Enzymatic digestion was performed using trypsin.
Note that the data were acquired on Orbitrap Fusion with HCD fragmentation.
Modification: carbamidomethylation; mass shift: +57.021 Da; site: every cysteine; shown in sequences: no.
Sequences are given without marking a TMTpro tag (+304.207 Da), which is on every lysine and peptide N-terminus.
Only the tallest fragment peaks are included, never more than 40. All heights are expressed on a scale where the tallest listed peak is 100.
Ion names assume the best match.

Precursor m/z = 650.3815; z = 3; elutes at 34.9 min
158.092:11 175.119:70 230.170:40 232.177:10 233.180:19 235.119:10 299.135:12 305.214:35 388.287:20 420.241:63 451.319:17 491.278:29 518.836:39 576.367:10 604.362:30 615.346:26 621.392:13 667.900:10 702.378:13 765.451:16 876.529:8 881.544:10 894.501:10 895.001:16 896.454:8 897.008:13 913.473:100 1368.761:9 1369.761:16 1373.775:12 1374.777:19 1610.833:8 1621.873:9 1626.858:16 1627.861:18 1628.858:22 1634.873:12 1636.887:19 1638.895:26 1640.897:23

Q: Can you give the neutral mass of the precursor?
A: 1948.123 Da, the result of (m/z minus 1.00728) times 3.

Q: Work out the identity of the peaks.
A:
175.12 → y1 +R
615.35 → y5
702.38 → y6 +S
913.47 → y8 +PN
765.45 → y11^2 +ALK
420.24 → b1 +D
491.28 → b2 +A
604.36 → b3 +L
518.84 → b4^2 +K
667.90 → b7^2 +PNS
158.09 → y1-NH3
896.45 → y8-NH3
576.37 → a3
299.14 → internal PNS
305.21 → intact tag

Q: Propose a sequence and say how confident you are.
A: DALKPNSPLTER
Confidence: very strong

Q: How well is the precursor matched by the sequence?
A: Theory gives m/z 650.3819; the error is then -0.6 ppm.

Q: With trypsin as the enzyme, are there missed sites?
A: No missed cleavages.